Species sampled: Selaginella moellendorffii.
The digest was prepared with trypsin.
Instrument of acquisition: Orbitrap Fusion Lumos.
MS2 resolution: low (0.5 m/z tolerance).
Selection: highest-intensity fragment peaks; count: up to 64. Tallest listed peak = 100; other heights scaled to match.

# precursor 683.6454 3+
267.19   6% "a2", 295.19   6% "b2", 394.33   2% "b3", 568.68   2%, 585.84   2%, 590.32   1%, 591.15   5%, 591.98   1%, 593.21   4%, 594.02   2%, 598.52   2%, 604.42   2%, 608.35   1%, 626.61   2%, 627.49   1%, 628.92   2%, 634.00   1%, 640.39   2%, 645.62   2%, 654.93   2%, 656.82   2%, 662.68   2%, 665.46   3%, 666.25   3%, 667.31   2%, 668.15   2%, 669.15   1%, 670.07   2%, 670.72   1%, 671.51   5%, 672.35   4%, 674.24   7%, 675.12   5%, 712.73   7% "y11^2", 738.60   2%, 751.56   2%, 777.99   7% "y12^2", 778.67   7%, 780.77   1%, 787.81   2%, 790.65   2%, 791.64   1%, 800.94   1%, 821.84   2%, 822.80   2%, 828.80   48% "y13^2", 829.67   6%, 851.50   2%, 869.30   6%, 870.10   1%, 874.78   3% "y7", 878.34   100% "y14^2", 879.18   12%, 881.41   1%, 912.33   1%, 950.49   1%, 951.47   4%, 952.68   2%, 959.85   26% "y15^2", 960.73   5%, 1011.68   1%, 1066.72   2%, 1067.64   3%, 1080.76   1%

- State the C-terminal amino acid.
  K (lysine).

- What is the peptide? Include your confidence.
  MYVTMDRYDNDWNVVK
Assignment confidence: 99%

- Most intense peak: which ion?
  m/z 878.34 is assigned as y14^2, that is, the last 14 residues (VTMDRYDNDWNVVK), charge 2+.

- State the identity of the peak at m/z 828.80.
  Ion: y13^2. m/z: 828.80. Corresponds to the last 13 residues (TMDRYDNDWNVVK), charge 2+.